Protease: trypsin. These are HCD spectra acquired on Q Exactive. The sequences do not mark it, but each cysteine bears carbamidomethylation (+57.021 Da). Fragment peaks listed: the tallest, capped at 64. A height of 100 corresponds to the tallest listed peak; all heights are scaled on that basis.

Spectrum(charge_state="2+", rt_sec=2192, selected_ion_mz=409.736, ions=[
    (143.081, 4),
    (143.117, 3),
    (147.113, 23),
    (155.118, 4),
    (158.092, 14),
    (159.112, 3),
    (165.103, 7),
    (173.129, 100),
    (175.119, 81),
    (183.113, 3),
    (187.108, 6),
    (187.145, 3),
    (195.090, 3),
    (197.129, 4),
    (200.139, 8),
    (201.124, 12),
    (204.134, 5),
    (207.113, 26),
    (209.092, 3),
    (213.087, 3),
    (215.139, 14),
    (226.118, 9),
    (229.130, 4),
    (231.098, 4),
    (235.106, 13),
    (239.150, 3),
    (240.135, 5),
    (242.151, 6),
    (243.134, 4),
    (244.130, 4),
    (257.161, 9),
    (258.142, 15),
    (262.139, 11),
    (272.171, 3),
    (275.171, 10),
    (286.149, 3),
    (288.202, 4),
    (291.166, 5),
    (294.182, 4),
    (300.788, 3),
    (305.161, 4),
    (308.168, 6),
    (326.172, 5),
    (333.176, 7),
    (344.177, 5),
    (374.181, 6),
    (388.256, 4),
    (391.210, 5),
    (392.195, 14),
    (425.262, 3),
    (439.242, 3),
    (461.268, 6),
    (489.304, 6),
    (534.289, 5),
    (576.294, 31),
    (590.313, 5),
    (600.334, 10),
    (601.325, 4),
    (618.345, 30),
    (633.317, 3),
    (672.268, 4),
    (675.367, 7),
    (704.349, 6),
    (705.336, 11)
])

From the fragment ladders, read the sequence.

Charge 2+ and m/z 409.736 put the neutral mass of the precursor at 817.457 Da.

y-ion ladder, read starting at the C-terminus, from H2O plus a proton (19.018):
y1 147.113: +128.095 = K
y2 275.171: +128.058 = Q
y3 388.256: +113.085 = L/I
y4 489.304: +101.048 = T
y5 618.345: +129.041 = E
Whole peptide (MH+) minus the last y ion: 200.12 = a gap (could be L/I + S, or T + V, in either order)

Putting the steps together: [gap 200.12]ETLQK. This is not a full sequence. L stands for leucine or isoleucine, which have the same mass.

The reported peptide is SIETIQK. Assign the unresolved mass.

Gap 200.12 -> SI (200.116)
Calculated mass 817.455 Da; observed 817.457 Da.

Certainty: 98%
Fragment ions: 147.113 y1 | 275.171 y2 | 388.256 y3 | 489.304 y4 | 618.345 y5 | 201.124 b2 | 257.161 y2-H2O | 258.142 y2-NH3 | 600.334 y5-H2O | 183.113 b2-H2O | 173.129 a2